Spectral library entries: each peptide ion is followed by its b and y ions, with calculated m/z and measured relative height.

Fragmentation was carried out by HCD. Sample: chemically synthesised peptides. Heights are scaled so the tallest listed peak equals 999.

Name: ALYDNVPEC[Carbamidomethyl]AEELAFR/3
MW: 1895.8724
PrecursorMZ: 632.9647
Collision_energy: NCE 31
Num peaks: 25
175.119 756 y1
185.128 634 b2
253.658 65 y4 2+
318.179 50 y5 2+
322.187 359 y2
348.192 32 b3
393.224 964 y3
463.219 173 b4
498.234 69 y8 2+
506.309 999 y4
577.262 184 b5
611.282 827 y10 2+
635.351 783 y5
676.330 900 b6
717.838 6 y12 2+
764.394 939 y6
773.383 29 b7
835.431 708 y7
902.425 37 b8
995.461 576 y8
1062.456 61 b9
1124.504 308 y9
1133.493 20 b10
1221.557 307 y10
1391.578 6 b12

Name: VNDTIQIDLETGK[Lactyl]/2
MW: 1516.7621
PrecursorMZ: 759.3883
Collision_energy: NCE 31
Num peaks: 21
214.119 528 b2
219.134 88 y1
276.155 323 y2
329.146 889 b3
424.224 57 y7 2+
430.193 999 b4
488.253 382 y8 2+
506.246 268 y4
543.277 615 b5
544.795 176 y9 2+
619.330 514 y5
734.357 830 y6
784.420 224 b7
847.441 660 y7
975.499 931 y8
1012.531 18 b9
1088.583 357 y9
1189.631 414 y10
1242.621 154 b11
1304.658 374 y11
1418.701 101 y12

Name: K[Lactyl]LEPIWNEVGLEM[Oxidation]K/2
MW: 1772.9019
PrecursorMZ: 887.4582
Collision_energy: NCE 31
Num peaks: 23
147.113 192 y1
294.148 324 y2
314.207 697 b2
411.207 74 y7 2+
443.250 999 b3
468.229 134 y8 2+
536.275 71 y4
540.303 48 b4
561.268 73 y9 2+
593.296 318 y5
653.387 53 b5
666.337 115 y11 2+
692.365 115 y6
814.405 69 b13 2+
821.407 119 y7
839.466 9 b6
935.450 109 y8
1082.552 29 b8
1121.530 171 y9
1181.620 36 b9
1234.614 59 y10
1331.666 222 y11
1573.793 12 y13

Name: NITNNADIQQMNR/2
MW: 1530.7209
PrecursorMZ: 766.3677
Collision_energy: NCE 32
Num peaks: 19
175.119 999 y1
228.134 237 b2
289.162 117 y2
329.182 149 b3
420.202 56 y3
452.719 21 y7 2+
548.261 142 y4
557.268 13 b5
628.305 15 b6
652.804 14 y11 2+
676.320 462 y5
789.404 173 y6
904.431 338 y7
975.468 82 y8
1089.511 89 y9
1203.553 183 y10
1243.574 35 b11
1304.601 232 y11
1357.616 32 b12

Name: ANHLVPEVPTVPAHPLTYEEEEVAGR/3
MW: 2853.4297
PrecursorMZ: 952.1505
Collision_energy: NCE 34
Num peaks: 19
175.119 182 y1
232.140 62 y2
323.146 999 b3
402.246 67 y4
436.230 967 b4
535.299 579 b5
765.365 74 y13 2+
849.410 252 y15 2+
860.462 102 b8
997.995 244 y18 2+
1081.480 88 y9
1160.576 236 y21 2+
1182.527 138 y10
1210.111 87 y22 2+
1295.611 69 y11
1392.664 804 y12
1529.723 117 y13
1697.813 610 y15
1994.982 83 y18

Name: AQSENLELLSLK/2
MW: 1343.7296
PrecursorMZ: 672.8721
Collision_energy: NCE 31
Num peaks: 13
147.113 743 y1
200.103 916 b2
260.197 137 y2
347.229 763 y3
460.313 332 y4
573.397 202 y5
637.354 33 y11 2+
643.305 127 b6
702.440 569 y6
815.524 209 y7
929.567 306 y8
1058.609 253 y9
1145.641 999 y10

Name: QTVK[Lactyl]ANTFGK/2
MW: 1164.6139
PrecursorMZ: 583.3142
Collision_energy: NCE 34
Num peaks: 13
147.113 272 y1
204.134 555 y2
230.114 160 b2
329.182 150 b3
351.203 364 y3
419.227 187 y7 2+
452.250 181 y4
468.761 60 y8 2+
566.293 344 y5
637.330 999 y6
837.446 654 y7
936.515 378 y8
1037.563 79 y9

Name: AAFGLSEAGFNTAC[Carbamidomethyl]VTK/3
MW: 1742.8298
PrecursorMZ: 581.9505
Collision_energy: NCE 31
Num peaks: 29
143.081 891 b2
147.113 583 y1
248.160 679 y2
289.652 57 y5 2+
290.150 209 b3
340.176 150 y6 2+
347.171 453 b4
347.229 320 y3
460.255 233 b5
470.731 72 y8 2+
499.242 69 y9 2+
507.260 647 y4
534.761 36 y10 2+
547.287 95 b6
578.297 941 y5
676.330 105 b7
679.344 992 y6
699.340 15 y13 2+
747.367 137 b8
793.387 999 y7
801.385 61 y15 2+
804.389 269 b9
940.456 141 y8
951.457 92 b10
997.477 323 y9
1068.514 234 y10
1166.548 3 b12
1197.557 31 y11
1284.589 43 y12

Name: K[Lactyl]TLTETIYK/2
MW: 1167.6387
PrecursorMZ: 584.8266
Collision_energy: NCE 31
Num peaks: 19
147.113 582 y1
302.171 620 b2
310.176 623 y2
323.176 20 b5 2+
373.700 5 b6 2+
377.703 13 y6 2+
415.255 168 b3
423.260 120 y3
430.242 5 b7 2+
434.245 48 y7 2+
516.303 69 b4
524.308 215 y4
645.345 21 b5
653.350 224 y5
746.393 60 b6
754.398 519 y6
859.477 16 b7
867.482 999 y7
968.530 497 y8

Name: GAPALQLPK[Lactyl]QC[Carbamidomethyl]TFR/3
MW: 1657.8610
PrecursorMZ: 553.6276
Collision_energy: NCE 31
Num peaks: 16
129.066 366 b2
175.119 615 y1
212.121 27 y3 2+
226.119 110 b3
297.156 179 b4
322.187 223 y2
410.240 999 b5
423.235 297 y3
474.779 17 b9 2+
538.298 66 b6
561.292 168 y8 2+
711.324 5 y5
748.435 16 b8
765.909 10 y12 2+
948.551 20 b9
1008.493 61 y7

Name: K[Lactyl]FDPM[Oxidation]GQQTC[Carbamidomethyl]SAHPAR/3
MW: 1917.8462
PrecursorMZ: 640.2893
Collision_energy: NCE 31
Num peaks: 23
172.108 38 y3 2+
175.119 380 y1
240.638 13 y4 2+
246.156 97 y2
276.156 148 y5 2+
319.672 31 y6 2+
343.209 999 y3
348.192 345 b2
446.697 15 b7 2+
463.219 780 b3
480.268 232 y4
551.305 75 y5
560.271 82 b4
638.337 244 y6
707.307 79 b5
728.825 9 y13 2+
798.368 13 y7
872.875 32 b15 2+
892.387 82 b7
899.415 15 y8
1121.493 18 b9
1155.532 15 y10
1212.554 26 y11

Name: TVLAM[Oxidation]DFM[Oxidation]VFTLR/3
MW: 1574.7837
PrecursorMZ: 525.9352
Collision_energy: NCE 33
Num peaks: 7
175.119 999 y1
201.123 606 b2
288.203 311 y2
314.207 201 b3
389.251 287 y3
596.280 353 y9 2+
782.423 126 y6